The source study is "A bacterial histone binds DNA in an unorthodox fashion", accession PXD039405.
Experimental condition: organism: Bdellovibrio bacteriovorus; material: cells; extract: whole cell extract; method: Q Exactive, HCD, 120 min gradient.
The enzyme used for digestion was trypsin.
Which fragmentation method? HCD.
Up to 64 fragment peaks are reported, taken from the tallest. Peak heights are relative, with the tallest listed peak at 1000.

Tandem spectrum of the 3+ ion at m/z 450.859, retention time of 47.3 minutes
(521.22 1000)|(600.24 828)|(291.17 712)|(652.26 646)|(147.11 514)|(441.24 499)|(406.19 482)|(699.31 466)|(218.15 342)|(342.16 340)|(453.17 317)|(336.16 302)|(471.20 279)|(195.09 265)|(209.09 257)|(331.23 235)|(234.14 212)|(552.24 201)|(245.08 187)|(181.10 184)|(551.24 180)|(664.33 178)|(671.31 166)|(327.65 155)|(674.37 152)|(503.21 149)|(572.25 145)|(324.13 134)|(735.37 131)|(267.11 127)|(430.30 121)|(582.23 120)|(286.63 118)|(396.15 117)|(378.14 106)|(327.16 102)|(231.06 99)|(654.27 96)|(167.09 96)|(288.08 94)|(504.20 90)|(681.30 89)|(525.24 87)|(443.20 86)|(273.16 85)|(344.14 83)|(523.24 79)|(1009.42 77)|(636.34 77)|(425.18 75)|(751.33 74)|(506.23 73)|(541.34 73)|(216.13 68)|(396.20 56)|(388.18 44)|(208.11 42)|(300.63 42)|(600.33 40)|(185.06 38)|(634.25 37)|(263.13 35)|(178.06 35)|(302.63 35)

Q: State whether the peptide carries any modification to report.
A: Nope.

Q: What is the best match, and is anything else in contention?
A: FGHEEVMDDGSK (confidence 99%)

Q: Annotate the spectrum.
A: 147.11: y1 | 234.14: y2 | 291.17: y3 | 406.19: y4 | 521.22: y5 | 652.26: y6 | 751.33: y7 | 342.16: b3 | 471.20: b4 | 600.24: b5 | 300.63: b5 2+ | 699.31: b6 | 216.13: y2-H2O | 273.16: y3-H2O | 388.18: y4-H2O | 195.09: y4-NH3 2+ | 503.21: y5-H2O | 634.25: y6-H2O | 582.23: b5-H2O | 681.30: b6-H2O | 443.20: a4 | 572.25: a5 | 671.31: a6 | 231.06: internal DD | 267.11: internal HE | 288.08: internal DDG | 324.13: internal GHE | 378.14: internal HEE-H2O | 396.15: internal HEE | 453.17: internal GHEE

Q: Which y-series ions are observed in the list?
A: y1, y2, y3, y4, y5, y6 and y7.

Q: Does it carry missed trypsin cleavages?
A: No missed sites.

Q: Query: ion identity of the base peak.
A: For m/z 521.22, the assignment is y5: the last 5 residues (DDGSK), charge 1+.